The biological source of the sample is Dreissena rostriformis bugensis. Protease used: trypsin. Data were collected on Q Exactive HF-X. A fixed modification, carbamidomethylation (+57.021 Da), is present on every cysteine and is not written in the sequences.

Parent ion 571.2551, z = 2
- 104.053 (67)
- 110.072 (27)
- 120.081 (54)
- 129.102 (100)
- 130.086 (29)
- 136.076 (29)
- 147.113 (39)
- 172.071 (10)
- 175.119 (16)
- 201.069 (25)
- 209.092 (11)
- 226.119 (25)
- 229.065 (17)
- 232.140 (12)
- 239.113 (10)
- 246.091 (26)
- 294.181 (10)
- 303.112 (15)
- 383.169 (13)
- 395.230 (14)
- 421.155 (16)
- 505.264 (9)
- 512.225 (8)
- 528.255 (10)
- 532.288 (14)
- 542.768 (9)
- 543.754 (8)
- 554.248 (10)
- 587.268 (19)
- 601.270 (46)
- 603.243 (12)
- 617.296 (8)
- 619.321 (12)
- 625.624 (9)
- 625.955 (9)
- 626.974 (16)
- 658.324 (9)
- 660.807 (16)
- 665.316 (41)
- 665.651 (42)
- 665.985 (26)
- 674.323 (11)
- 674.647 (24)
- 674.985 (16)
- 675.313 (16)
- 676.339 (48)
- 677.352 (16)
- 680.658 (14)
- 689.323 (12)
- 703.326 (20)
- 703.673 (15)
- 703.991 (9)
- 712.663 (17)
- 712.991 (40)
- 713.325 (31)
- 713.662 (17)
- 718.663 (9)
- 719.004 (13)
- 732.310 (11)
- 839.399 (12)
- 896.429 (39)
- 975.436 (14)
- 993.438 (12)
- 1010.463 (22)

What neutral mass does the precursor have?
Applying (m/z − 1.00728) × 2 yields 1140.496 Da.

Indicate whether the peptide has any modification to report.
None.

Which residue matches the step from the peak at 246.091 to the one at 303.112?
The observed gap, 57.021, agrees with the residue mass of glycine (G), 57.021.

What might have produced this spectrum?
MNGYGSHTFK (confidence 99%)

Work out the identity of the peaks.
104.053 [imm M], 110.072 [imm H], 120.081 [imm F], 129.102 [y1-H2O], 130.086 [y1-NH3], 136.076 [imm Y], 147.113 [y1], 229.065 [b2-NH3], 246.091 [b2], 294.181 [y2], 303.112 [b3], 383.169 [int GSHT], 395.230 [y3], 532.288 [y4], 619.321 [y5], 658.324 [y6-H2O], 676.339 [y6], 839.399 [y7], 896.429 [y8], 993.438 [y9-NH3], 1010.463 [y9]